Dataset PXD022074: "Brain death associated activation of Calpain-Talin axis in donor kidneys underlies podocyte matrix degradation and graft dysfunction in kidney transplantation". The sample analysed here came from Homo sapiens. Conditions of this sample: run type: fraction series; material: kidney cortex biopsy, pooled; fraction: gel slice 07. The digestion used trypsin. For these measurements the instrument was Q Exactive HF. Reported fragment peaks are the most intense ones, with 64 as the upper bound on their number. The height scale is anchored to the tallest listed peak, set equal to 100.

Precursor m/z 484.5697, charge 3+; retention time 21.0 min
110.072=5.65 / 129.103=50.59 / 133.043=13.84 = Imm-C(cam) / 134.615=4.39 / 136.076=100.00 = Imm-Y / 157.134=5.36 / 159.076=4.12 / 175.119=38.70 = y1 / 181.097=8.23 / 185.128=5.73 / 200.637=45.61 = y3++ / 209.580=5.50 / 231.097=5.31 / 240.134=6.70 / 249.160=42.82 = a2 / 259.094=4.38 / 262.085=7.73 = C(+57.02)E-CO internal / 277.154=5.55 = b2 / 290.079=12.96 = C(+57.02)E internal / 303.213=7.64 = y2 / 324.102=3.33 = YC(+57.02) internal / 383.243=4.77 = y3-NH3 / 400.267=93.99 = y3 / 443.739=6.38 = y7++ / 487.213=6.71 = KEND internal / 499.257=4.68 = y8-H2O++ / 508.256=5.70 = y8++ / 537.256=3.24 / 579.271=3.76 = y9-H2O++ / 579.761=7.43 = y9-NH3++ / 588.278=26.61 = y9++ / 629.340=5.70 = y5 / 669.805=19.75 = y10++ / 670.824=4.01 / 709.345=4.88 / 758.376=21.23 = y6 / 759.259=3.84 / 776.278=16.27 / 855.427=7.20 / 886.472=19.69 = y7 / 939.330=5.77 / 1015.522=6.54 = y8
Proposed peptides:
- LYC(+57.02)EKENDPKR: very high
PTMs: carbamidomethylation on C3
Formula: C61H98N18O21S
Calculated mass: 1450.6875 Da
Precursor error: -0.1 ppm
Explained intensity: 77%
Cleavages seen: 9 of 10
Species: Homo sapiens